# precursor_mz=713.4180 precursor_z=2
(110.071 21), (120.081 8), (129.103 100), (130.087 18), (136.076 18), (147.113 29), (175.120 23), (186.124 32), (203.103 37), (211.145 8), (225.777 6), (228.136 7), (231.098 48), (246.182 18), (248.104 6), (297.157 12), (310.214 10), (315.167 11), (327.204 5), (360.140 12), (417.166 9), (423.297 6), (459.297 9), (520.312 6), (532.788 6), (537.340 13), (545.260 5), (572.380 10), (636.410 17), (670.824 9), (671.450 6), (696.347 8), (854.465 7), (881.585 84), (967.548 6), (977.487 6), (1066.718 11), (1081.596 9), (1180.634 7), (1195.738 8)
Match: TEEGKPLVLNVVK
Confidence: confident
Modified residues: none
Formula: C64H112N16O20
Theoretical neutral mass: 1424.8239 Da
Share of listed intensity explained: 82%
Backbone bonds with an ion: 10 of 12
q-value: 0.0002
Residues the ladder does not order: T1-E2, P6-L7
Assignments:
147.11 → y1
246.18 → y2
459.30 → y4
572.38 → y5
671.45 → y6
881.59 → y8
1066.72 → y10
1195.74 → y11
231.10 → b2
360.14 → b3
417.17 → b4
545.26 → b5
854.47 → b8
967.55 → b9
1081.60 → b10
129.10 → y1-H2O
130.09 → y1-NH3
532.79 → b10-NH3^2+
203.10 → a2
186.12 → int. GK
211.15 → int. PL
228.14 → int. LN
297.16 → int. EGK-H2O
310.21 → int. PLV
315.17 → int. EGK
327.20 → int. VLN
423.30 → int. PLVL
537.34 → int. PLVLN
636.41 → int. PLVLNV

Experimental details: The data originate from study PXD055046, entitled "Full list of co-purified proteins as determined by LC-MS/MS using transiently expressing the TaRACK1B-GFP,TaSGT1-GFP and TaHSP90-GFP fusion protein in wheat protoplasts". Taxonomy: Triticum aestivum. Sample conditions: material: protoplasts; genotype: transient expression of TaSGT1-GFP; treatment: bait TaSGT1-GFP; time: 16 h after transfection; extract: immunoprecipitation eluate. Enzyme used for proteolysis: trypsin. Fragmentation was carried out by HCD.